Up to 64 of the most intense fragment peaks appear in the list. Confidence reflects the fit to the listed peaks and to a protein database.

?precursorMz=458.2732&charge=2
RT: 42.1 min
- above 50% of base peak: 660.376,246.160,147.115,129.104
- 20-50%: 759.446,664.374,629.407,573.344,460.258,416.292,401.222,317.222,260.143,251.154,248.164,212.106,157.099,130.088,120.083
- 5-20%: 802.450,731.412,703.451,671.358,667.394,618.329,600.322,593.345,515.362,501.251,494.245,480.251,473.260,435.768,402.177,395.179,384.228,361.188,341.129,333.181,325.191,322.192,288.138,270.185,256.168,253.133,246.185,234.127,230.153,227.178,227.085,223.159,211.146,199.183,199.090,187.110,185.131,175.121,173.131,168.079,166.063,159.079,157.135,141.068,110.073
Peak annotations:
- a2, 129.104
- b2, 157.099
- y1, 175.121
- y2, 246.160
- b3, 256.168
- b4-H2O, 325.191
- y3, 361.188
- y4, 460.258
- y5, 573.344
- y6, 660.376
- y7, 759.446
Best hit: GVVSLVDAR
How sure: 99%
PTMs: none | Formula: C39H70N12O13 | Monoisotopic mass: 914.5185 Da | Error: +14.5 ppm | Explained intensity: 30% | Bond coverage: 7 of 8 | Observed mass: 914.532 Da

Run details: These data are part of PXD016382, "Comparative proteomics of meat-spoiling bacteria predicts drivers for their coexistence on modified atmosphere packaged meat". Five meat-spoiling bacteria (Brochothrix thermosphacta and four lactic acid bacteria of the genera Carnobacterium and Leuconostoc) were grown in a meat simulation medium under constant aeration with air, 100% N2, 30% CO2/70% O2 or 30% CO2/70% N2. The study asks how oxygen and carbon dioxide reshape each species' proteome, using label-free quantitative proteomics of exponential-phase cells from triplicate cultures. Sample conditions: material: bacterial cells; medium: meat simulation medium; time: exponential growth phase. Proteolytic enzyme: trypsin. Precursors were fragmented using HCD; instrument: Q Exactive HF-X.